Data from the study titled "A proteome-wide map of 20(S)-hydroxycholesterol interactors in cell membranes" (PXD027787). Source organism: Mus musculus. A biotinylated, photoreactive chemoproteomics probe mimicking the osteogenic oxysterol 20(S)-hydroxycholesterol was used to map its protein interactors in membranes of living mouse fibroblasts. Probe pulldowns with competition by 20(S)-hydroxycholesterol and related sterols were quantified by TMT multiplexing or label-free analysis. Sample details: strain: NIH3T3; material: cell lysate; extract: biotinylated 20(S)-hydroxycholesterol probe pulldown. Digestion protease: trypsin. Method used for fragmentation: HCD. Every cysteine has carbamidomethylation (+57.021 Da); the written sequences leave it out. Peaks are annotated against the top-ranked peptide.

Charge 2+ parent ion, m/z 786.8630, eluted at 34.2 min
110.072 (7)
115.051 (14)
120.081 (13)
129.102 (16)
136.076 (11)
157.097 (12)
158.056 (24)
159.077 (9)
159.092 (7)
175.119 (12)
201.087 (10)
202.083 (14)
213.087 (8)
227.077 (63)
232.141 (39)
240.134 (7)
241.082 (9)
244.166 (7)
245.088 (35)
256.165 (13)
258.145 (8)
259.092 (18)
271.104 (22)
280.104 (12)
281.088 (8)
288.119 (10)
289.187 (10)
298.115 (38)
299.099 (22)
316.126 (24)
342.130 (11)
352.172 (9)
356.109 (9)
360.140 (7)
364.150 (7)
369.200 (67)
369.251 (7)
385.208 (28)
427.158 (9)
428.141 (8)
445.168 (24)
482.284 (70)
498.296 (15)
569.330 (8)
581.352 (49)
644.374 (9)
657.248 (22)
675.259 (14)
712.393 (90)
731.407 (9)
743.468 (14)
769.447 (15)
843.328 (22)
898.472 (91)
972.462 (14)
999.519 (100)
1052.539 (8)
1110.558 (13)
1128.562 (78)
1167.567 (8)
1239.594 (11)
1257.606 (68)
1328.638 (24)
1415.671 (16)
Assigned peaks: y8 at 999.52 | y7 at 898.47 | y6 at 712.39 | y9 at 1128.56 | y4 at 482.28 | y10 at 1257.61 | y3 at 369.20 | b2-H2O at 227.08 | y5 at 581.35 | y2 at 232.14 | b3-H2O at 298.12 | b2 at 245.09 | b4 at 445.17 | b1 at 158.06 | y11 at 1328.64 | b3 at 316.13 | b7-H2O at 843.33 | b6-H2O at 657.25 | b3-NH3 at 299.10 | internal EE at 259.09 | y12 at 1415.67 | b6 at 675.26 | y9-H2O at 1110.56 | y1 at 175.12 | y10-H2O at 1239.59 | internal EET-H2O at 342.13 | internal SAE at 288.12 | internal AE at 201.09 | b4-H2O at 427.16 | internal EE-H2O at 241.08 | y3-NH3 at 352.17 | internal SA at 159.08 | b4-NH3 at 428.14 | imm. H at 110.07 | internal EET at 360.14 | imm. W at 159.09
Peptide candidates:
1) [+43.0058]-NSAEETWMVIHGR | good
Modified residues: carbamylation on the N-terminus | Molecular formula: C66H101N21O22S | Precursor error: -2.3 ppm | Cleavages seen: 12 of 12 | Protein match: Cytochrome b5 type B (Cyb5b, Q9CQX2) | Observed mass: 1571.711 Da | Residues whose order the peaks leave open: none